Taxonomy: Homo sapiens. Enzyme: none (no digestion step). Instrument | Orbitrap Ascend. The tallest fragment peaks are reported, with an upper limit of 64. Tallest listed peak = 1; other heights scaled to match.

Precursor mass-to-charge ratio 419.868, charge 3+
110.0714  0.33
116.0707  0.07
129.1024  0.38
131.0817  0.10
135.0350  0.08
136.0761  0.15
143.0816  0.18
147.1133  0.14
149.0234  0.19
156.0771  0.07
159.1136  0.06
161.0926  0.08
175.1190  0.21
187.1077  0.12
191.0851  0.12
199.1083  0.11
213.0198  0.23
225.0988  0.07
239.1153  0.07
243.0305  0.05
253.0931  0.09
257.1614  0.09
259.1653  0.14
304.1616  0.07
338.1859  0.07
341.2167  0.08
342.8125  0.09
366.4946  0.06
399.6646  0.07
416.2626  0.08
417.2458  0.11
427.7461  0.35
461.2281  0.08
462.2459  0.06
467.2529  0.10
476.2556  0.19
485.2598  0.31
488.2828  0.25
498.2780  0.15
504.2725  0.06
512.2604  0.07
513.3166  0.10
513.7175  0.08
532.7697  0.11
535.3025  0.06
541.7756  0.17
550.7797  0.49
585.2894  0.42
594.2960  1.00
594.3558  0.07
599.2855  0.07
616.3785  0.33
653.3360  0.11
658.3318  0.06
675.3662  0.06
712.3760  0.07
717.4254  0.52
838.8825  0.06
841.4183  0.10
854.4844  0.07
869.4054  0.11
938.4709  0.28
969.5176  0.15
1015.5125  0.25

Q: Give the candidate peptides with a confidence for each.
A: TSMPETVNHNK, probability 99%

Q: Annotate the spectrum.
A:
147.11	y1
131.08	y2 2+
512.26	y4
712.38	y6
841.42	y7
938.47	y8
129.10	y1-H2O
594.30	y5-NH3
461.23	y8-NH3 2+
161.09	a2
110.07	imm. H

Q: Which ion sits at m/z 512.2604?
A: That peak, m/z 512.2604, is y4: the last 4 residues (NHNK), charge 1+.

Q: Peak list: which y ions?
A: y1, y2, y4, y6, y7 and y8.